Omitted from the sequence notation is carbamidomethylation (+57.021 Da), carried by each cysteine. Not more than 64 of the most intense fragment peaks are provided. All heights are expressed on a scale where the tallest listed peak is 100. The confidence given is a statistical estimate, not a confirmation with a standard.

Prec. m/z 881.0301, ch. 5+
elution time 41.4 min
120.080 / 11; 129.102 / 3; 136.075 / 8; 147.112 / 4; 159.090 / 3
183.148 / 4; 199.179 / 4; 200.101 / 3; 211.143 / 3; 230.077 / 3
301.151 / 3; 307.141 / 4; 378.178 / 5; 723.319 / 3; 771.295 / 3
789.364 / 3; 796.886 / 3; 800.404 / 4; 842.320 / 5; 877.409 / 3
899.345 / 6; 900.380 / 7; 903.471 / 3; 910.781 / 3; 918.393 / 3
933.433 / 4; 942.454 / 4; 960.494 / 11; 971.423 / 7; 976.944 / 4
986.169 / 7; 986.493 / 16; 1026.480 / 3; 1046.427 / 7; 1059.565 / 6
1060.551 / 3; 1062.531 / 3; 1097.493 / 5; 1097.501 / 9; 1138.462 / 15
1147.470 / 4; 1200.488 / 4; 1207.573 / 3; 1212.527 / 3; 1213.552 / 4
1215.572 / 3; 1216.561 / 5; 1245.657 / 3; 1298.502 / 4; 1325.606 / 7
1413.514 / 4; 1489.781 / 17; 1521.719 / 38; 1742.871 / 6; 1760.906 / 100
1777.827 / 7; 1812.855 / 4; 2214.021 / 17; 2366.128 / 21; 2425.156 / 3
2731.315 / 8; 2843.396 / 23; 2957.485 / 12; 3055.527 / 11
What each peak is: immonium F (120.080), y1-H2O (129.102), immonium Y (136.075), y1 (147.112), int. AQ (200.101), b2 (230.077), int. TAQ (301.151), y2 (307.141), y3 (378.178), b7 (771.295), y14++ (796.886), y7 (800.404), b8 (842.320), b9 (899.345), y25+++ (910.781), y17-H2O++ (933.433), y17++ (942.454), y18-H2O++ (976.944), y27+++ (986.169), b10 (1046.427), y9 (1097.501), b11 (1147.470), b12-H2O (1200.488), b23-NH3++ (1207.573), y10 (1212.527), y11 (1325.606), y13 (1521.719), y32-H2O++ (1742.871), y16 (1812.855), y22 (2366.128), y26 (2843.396), y28 (3055.527)
Shortlist:
#1 NDPPM(+15.99)EAAGFTAQVIILNHPGQISAGYAPVLDCHTAHIACK	90%
PTMs: oxidation on M5 | Molecular formula: C192H298N54O59S3 | Error: +0.0 ppm | Matched intensity: 44%

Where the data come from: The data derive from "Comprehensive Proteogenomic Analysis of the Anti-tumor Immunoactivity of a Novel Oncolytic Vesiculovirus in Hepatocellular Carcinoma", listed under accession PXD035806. The analysed material came from Mus musculus. Sample details: extract: FFPE tissue, SDS lysis, FASP trypsin digestion. Proteolysis was carried out with trypsin. Spectrometer: Orbitrap Exploris 480.